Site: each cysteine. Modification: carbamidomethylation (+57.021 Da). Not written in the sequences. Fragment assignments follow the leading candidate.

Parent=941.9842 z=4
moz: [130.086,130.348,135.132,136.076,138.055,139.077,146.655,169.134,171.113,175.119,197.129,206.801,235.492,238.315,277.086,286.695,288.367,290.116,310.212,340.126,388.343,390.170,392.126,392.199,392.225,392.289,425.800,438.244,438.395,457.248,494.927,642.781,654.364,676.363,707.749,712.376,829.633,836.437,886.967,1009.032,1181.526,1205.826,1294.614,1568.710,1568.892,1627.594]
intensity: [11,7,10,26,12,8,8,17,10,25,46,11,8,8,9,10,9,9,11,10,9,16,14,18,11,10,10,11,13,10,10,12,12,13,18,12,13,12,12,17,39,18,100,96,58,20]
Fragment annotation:
- y1 +R, 175.119
- y6, 712.376
- y16^2+, 886.967
- b7, 836.437
- b10 +DDD, 1181.526
- b11 +I, 1294.614
- IPV internal, 310.212
- LM[+15.9949]E internal, 390.170
- PVLM[+15.9949] internal, 457.248
- Y immonium, 136.076
Best hit: VVIQCVHDDDIPVLM[+15.9949]EIINSYGGSLIRPQSPQR
Match probability: 60%
Alternative assignments: none

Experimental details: The sample was taken from Schistosoma mansoni. The sample: material: esophageal fragment; time: adult, 45 days after mouse infection. Peptides were generated by digestion with trypsin.